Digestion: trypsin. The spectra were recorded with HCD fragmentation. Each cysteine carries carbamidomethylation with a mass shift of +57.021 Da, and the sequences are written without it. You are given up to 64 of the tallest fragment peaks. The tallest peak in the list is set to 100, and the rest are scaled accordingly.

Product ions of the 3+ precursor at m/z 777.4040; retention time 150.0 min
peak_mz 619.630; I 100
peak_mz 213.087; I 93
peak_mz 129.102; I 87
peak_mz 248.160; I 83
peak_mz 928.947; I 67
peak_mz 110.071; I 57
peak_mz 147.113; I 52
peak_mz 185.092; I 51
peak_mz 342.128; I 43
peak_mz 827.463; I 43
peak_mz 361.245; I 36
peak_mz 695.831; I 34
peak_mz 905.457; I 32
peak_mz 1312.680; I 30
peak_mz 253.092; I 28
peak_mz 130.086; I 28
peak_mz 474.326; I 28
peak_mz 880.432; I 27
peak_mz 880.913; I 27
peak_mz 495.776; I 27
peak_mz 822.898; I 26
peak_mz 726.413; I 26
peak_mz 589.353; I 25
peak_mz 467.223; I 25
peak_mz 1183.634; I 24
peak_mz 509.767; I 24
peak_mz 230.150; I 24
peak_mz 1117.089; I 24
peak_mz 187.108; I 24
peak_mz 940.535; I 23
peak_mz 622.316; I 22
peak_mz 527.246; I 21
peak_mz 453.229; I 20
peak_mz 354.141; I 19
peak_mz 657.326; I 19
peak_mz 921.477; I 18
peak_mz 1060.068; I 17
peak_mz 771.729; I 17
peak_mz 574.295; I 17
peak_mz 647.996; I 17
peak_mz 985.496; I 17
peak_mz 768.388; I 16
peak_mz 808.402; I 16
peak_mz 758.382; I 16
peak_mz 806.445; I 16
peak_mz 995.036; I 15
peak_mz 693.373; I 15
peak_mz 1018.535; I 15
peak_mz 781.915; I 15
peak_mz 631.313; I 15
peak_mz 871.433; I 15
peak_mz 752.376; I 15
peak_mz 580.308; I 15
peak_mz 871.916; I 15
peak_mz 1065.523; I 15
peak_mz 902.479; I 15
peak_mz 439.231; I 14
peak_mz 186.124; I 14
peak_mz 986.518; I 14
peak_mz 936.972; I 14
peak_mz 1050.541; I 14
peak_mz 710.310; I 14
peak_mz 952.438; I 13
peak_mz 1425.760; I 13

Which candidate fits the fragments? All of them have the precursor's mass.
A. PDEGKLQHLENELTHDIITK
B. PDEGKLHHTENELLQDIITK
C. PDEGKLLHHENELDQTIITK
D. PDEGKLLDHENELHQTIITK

A (PDEGKLQHLENELTHDIITK).

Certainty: 99%
Annotated peaks: {"immonium H": 110.071, "y1-H2O": 129.102, "y1-NH3": 130.086, "y1": 147.113, "a2": 185.092, "GK internal": 186.124, "b2": 213.087, "y2-H2O": 230.150, "y2": 248.160, "HD internal": 253.092, "b3": 342.128, "THD internal": 354.141, "y3": 361.245, "b8^2": 453.229, "LTHD internal": 467.223, "y4": 474.326, "b9^2": 509.767, "b5": 527.246, "b10^2": 574.295, "y5": 589.353, "b6-H2O": 622.316, "b11^2": 631.313, "b12^2": 695.831, "y6": 726.413, "b13^2": 752.376, "b7": 768.388, "parent-NH3^3": 771.729, "y13^2": 781.915, "y7": 827.463, "b15^2": 871.433, "y15^2": 902.479, "b8": 905.457, "b16^2": 928.947, "y8": 940.535, "b17^2": 985.496, "y17-NH3^2": 986.518, "y17^2": 995.036, "b9": 1018.535, "y18-H2O^2": 1050.541, "y19^2": 1117.089, "y10": 1183.634, "y11": 1312.680, "y12": 1425.760}